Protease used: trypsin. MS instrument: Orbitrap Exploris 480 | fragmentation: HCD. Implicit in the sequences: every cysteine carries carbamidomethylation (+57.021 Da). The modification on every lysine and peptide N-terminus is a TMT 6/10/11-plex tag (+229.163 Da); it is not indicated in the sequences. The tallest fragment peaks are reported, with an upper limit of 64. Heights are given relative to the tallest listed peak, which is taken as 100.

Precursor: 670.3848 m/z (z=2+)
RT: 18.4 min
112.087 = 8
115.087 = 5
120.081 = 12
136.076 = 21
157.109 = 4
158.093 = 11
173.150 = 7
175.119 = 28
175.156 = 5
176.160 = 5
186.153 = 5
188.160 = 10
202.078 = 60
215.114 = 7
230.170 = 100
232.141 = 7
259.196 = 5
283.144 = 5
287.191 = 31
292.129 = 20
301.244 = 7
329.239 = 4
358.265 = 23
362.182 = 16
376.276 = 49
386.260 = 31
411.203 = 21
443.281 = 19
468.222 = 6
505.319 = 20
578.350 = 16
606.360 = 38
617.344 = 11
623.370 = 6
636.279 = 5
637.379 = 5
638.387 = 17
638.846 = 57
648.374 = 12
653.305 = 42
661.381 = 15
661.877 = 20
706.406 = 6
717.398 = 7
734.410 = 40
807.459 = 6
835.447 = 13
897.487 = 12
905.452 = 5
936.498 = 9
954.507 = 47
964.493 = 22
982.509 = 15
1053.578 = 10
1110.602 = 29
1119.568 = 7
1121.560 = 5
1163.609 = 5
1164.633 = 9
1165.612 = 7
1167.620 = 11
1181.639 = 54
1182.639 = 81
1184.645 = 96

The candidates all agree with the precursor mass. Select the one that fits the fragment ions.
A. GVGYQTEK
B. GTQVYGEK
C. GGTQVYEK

(A)
Matching b and y ions: 12 for A, 6 for B and 6 for C.

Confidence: 0.99
Identified fragments: 136.08 = imm Y | 230.17 = intact tag | 259.20 = a1 | 287.19 = b1 | 358.27 = a2 | 376.28 = y1 | 386.26 = b2 | 443.28 = b3 | 505.32 = y2 | 606.36 = y3 | 661.38 = prec-18^2 | 661.88 = prec-17^2 | 706.41 = a5 | 717.40 = y4-17 | 734.41 = b5 | 807.46 = a6 | 835.45 = b6 | 897.49 = y5 | 936.50 = y6-18 | 954.51 = y6 | 964.49 = b7 | 1053.58 = y7